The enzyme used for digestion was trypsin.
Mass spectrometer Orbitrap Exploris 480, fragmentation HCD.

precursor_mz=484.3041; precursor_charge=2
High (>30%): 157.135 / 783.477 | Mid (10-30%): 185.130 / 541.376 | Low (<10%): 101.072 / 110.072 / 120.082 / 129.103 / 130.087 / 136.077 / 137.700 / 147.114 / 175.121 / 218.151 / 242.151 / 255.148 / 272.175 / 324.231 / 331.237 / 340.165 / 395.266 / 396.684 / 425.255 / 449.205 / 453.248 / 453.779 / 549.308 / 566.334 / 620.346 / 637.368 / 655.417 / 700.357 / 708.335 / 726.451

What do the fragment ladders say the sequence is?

Neutral precursor mass: 966.594 Da, from m/z 484.3041 at charge 2+.

y series from the C-terminal end, starting value H2O + H+ (19.018):
y1 147.114: +128.096 = K
y2 218.151: +71.037 = A
y3 331.237: +113.086 = L/I
y5 541.376: +210.139 = maybe L/I + P; order not shown
y6 655.417: +114.041 = N
y7 726.451: +71.034 = A
y8 783.477: +57.026 = G
From the last y ion to the intact peptide (MH+): 184.12 = maybe A + L/I; order not shown

In the b series, reading runs from the N-terminus and begins at a proton (1.007):
b2 185.130: +184.123 = maybe A + L/I; order not shown
b3 242.151: +57.021 = G
b 637.368: +395.217 = a gap that this step does not resolve
(MH+ - H2O) less the final b ion: 312.22 = a gap that this step does not resolve

Reading, N- to C-terminus: [184.123]GAN[210.139]LAK (unresolved stretches are given as masses). I and L are not distinguished.

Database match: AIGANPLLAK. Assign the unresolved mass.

AI accounts for the 184.123 gap (calc. 184.121).
PL accounts for the 210.139 gap (calc. 210.137).
Its calculated mass is 966.586 Da, and the precursor gives 966.594.

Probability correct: 99%
Explained peaks: y1-H2O+ 129.10, y1-NH3+ 130.09, y1+ 147.11, a2+ 157.14, b2+ 185.13, y2+ 218.15, b3+ 242.15, internal PLL 324.23, y3+ 331.24, internal GANP 340.17, internal PLLA 395.27, y5+ 541.38, b7-NH3+ 620.35, b7+ 637.37, y6+ 655.42, y7+ 726.45, y8+ 783.48